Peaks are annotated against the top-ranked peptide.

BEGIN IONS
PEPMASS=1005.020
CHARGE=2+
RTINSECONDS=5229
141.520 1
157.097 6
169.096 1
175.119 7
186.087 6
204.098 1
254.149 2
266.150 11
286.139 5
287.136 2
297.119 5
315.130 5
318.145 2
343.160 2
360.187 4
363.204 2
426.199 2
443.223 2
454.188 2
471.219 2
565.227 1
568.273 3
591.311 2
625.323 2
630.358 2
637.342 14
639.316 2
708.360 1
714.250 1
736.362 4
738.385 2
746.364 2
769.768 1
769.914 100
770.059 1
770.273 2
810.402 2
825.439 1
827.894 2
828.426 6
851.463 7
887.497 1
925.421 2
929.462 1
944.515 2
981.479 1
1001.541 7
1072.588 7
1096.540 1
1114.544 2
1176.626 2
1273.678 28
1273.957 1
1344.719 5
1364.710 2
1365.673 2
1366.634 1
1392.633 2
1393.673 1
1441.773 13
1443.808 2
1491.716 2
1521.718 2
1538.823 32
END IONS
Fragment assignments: b2 at 157.10, internal-PA at 169.10, y1 at 175.12, internal-GQ at 186.09, internal-PPA at 266.15, b3 at 286.14, internal-EGQ-H2O at 297.12, internal-EGQ at 315.13, b4 at 343.16, internal-PPAP at 363.20, a5 at 443.22, b5 at 471.22, b6 at 568.27, y5 at 591.31, y11(2+) at 637.34, b8 at 736.36, y6 at 738.39, y14(2+) at 769.91, y7 at 851.46, y10 at 1176.63, y11 at 1273.68, y12 at 1344.72, y13 at 1441.77, y14 at 1538.82
Possible identities:
1. GVEGQPPAPPIDLFVTTDR (very high)
Formula: C90H141N23O29; Calculated monoisotopic mass: 2008.0266 Da; Share of listed intensity explained: 76%; Bonds covered: 12 of 18; Source protein: Alpha-2-macroglobulin domain protein (Pden_2364, A1B4L0); Protein positions: 599-617; Species: Paracoccus denitrificans; Precursor neutral mass: 2008.025 Da

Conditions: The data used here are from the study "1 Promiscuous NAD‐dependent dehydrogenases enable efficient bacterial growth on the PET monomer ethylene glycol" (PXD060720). Derived from Paracoccus denitrificans SD1. Sample details: material: cells. The proteins underwent trypsin digestion. How were the spectra acquired? On Orbitrap Exploris 480, using HCD.